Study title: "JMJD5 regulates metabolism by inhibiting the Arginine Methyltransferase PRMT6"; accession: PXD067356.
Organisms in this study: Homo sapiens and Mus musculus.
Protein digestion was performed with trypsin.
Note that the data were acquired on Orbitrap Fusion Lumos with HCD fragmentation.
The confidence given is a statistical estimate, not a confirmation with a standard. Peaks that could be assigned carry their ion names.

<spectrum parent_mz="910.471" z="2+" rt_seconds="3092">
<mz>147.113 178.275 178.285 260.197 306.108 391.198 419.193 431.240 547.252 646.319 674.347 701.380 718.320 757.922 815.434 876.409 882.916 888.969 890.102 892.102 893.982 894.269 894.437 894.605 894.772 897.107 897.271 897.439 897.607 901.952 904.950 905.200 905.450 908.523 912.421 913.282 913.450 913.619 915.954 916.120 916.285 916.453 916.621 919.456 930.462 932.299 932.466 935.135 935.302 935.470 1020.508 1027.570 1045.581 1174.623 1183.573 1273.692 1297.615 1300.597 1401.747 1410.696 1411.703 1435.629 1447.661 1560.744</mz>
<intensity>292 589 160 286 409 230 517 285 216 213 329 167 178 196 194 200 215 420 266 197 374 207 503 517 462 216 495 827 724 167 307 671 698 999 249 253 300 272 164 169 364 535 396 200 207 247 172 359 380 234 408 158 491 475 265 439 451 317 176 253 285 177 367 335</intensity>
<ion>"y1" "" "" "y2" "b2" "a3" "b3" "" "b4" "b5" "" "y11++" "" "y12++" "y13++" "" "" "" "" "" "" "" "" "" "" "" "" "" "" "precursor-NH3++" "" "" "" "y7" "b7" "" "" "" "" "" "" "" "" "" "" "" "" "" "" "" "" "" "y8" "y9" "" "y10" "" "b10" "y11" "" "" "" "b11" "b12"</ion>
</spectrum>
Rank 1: (+43.01)-FDLQVEHPYQFLLK
Assignment confidence: likely, 80%
Observed mass: 1818.927 Da